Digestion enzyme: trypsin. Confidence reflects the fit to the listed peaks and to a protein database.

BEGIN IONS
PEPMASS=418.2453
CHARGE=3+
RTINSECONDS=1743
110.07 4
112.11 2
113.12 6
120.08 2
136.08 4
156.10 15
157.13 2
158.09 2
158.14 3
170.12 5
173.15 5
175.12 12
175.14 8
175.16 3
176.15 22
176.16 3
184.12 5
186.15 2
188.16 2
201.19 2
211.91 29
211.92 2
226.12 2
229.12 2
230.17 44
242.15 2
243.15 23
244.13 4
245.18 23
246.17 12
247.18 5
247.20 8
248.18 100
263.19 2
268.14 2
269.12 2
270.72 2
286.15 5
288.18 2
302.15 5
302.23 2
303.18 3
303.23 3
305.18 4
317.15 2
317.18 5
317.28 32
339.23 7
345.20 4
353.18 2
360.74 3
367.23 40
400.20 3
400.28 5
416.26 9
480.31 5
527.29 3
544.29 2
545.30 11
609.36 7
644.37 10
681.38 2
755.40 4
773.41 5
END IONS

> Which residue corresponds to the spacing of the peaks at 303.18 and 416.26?
Gap 113.08: leucine or isoleucine (L/I), residue mass 113.08.

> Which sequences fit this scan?
(tmt)-HIEVELQR, probability 0.99

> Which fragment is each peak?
{"110.07": "imm. H", "158.09": "y1-NH3", "175.12": "y1", "184.12": "b1(2+)", "230.17": "whole tag", "286.15": "y2-NH3", "303.18": "y2", "305.18": "b3(2+)", "339.23": "a1", "367.23": "b1", "416.26": "y3", "480.31": "b2", "527.29": "y4-H2O", "545.30": "y4", "609.36": "b3", "644.37": "y5", "755.40": "y6-H2O", "773.41": "y6"}

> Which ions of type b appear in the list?
b1, b2 and b3.